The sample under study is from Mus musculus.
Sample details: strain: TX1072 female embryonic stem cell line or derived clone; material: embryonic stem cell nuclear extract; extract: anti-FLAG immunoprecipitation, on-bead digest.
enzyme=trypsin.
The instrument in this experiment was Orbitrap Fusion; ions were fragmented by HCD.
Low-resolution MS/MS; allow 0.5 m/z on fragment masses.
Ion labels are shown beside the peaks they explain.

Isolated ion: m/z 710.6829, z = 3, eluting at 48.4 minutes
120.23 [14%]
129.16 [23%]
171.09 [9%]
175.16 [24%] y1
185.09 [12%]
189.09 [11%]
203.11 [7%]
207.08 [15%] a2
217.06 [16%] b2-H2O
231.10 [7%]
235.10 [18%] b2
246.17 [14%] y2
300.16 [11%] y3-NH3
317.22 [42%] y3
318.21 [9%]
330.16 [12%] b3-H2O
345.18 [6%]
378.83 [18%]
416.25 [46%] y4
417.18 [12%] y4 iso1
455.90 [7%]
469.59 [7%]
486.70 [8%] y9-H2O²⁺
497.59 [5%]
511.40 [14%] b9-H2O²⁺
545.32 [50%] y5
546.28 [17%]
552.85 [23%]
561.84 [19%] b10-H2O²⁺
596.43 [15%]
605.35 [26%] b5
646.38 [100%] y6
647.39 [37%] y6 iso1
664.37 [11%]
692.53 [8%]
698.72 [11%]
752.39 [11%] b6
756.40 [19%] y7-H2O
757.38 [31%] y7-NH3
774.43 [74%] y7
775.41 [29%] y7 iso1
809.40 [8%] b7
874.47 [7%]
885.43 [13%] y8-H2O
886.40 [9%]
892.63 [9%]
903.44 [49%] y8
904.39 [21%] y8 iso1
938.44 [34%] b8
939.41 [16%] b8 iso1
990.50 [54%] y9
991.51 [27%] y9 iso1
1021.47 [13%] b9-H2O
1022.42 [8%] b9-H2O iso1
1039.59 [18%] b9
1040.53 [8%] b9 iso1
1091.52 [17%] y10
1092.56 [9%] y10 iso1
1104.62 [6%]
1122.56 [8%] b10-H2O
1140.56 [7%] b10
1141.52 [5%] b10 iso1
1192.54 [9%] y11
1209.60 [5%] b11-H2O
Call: FSLKEFGETTSEQTEVAAR
Probability: 0.99
Mods: none | Calculated mass: 2129.0277 Da | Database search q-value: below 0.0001 | Taxon: Mus musculus | Precursor neutral mass: 2129.027 Da | Order taken from the database: F1-S2, L3-E5